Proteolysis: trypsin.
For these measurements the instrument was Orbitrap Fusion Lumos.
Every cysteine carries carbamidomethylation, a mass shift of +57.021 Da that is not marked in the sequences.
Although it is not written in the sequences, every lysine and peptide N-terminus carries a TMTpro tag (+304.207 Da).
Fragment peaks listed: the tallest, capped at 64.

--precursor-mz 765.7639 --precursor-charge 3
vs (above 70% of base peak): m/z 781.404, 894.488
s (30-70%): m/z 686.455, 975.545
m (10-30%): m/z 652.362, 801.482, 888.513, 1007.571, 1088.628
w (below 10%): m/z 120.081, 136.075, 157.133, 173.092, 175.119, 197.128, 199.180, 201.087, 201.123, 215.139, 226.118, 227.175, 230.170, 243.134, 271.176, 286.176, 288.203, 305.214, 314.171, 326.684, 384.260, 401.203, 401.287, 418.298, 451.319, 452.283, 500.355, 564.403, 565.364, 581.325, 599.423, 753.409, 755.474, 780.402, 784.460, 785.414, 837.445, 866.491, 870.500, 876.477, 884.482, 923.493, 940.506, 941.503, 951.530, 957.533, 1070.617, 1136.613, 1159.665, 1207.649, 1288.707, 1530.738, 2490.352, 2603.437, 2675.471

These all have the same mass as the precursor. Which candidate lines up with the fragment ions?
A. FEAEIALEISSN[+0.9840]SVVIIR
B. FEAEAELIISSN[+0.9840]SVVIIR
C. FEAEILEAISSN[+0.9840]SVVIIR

Option: C; peptide: FEAEILEAISSN[+0.9840]SVVIIR.

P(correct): 0.99
Peak assignments: y1+ +R = 175.119, y2+ +I = 288.203, y3+ +I = 401.287, y4+ +V = 500.355, y5+ +V = 599.423, y6+ +S = 686.455, y7+ +N[+0.9840] = 801.482, y8+ +S = 888.513, y9+ +S = 975.545, y10+ +I = 1088.628, y11+ +A = 1159.665, y12+ +E = 1288.707, b1+ +F = 452.283, b2+ +E = 581.325, b3+ +A = 652.362, b4+ +E = 781.404, b5+ +I = 894.488, b6+ +L = 1007.571, b7+ +E = 1136.613, b8+ +A = 1207.649, y2-NH3+ = 271.176, y3-NH3+ = 384.260, y7-NH3+ = 784.460, y8-H2O+ = 870.500, y9-H2O+ = 957.533, y10-H2O+ = 1070.617, b5-H2O+ = 876.477, a4+ = 753.409, a5+ = 866.491, internal-EA-CO = 173.092, internal-IL-CO = 199.180, internal-EA = 201.087, internal-IS = 201.123, internal-EI-CO = 215.139, internal-IL = 227.175, internal-EI = 243.134, internal-SVV = 286.176, internal-AEI = 314.171, internal-EAIS = 401.203, immonium F = 120.081, intact tag = 305.214